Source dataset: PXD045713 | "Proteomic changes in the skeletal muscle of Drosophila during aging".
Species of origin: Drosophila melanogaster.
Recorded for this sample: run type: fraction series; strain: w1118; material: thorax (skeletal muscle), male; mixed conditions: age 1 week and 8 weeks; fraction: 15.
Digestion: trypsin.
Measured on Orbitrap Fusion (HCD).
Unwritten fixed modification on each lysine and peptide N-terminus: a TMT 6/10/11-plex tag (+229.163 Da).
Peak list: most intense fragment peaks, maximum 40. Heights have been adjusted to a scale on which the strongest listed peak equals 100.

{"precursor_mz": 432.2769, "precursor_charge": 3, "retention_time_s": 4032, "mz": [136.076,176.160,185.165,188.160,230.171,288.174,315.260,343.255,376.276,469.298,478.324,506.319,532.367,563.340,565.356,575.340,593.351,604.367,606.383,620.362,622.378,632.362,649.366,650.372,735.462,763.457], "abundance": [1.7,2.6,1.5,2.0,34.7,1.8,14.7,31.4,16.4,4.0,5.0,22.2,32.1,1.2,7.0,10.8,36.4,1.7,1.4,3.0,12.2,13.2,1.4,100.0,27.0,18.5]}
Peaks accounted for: [(376.276, "y1+ +K"), (532.367, "y3+ +VG"), (343.255, "b1+ +L"), (506.319, "b2+ +Y"), (593.351, "b3+ +S"), (650.372, "b4+ +G"), (763.457, "b5+ +L"), (575.340, "b3-H2O+"), (632.362, "b4-H2O+"), (315.260, "a1+"), (478.324, "a2+"), (565.356, "a3+"), (622.378, "a4+"), (735.462, "a5+"), (136.076, "imm(Y)"), (230.171, "tag ion")]
Peptide candidates:
- LYSGLVGK (confidence 99%)
Monoisotopic mass: 1293.8062 Da | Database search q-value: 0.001 | From protein: FI04487p (Kyat, Q8SXC2) | Stretches of unproven order: V6-G7